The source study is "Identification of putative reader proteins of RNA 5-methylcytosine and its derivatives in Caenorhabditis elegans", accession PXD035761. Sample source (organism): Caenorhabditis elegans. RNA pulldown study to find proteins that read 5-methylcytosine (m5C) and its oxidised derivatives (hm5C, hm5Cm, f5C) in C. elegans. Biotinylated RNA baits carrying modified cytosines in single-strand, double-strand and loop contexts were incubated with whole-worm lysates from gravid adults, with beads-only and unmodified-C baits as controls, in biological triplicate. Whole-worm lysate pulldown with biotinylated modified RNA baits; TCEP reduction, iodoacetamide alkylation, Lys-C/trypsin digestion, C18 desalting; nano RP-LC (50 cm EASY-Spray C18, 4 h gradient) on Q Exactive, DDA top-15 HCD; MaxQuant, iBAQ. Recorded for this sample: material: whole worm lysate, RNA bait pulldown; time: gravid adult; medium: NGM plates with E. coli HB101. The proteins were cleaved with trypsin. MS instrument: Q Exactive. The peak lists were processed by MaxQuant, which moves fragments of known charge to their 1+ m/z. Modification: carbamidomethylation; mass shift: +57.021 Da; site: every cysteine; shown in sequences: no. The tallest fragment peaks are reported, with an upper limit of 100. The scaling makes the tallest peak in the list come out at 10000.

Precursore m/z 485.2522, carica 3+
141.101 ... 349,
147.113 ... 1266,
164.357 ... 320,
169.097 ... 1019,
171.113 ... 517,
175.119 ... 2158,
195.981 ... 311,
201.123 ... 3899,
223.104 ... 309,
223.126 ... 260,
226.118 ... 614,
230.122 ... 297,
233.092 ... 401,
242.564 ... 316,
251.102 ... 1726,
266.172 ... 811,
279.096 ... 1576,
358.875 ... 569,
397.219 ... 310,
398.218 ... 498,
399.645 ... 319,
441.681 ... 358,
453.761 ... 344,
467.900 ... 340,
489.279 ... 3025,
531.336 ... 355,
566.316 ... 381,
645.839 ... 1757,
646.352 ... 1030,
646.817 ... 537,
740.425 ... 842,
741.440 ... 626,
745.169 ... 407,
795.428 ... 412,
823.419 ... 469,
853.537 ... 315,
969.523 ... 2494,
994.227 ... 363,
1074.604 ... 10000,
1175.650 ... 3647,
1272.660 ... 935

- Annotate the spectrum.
  y1 = 175.119 | y4 = 531.336 | y4++ = 266.172 | y6++ = 397.219 | y7++ = 453.761 | y8++ = 489.279 | y9 = 1074.604 | y9+++ = 358.875 | y10 = 1175.650 | y11++ = 645.839 | b2 = 279.096 | y11-H2O = 1272.660 | a2 = 251.102 | int. PA-CO = 141.101 | int. PA = 169.097 | int. IS = 201.123

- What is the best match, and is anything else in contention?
  YDTPAIFDISRR 99%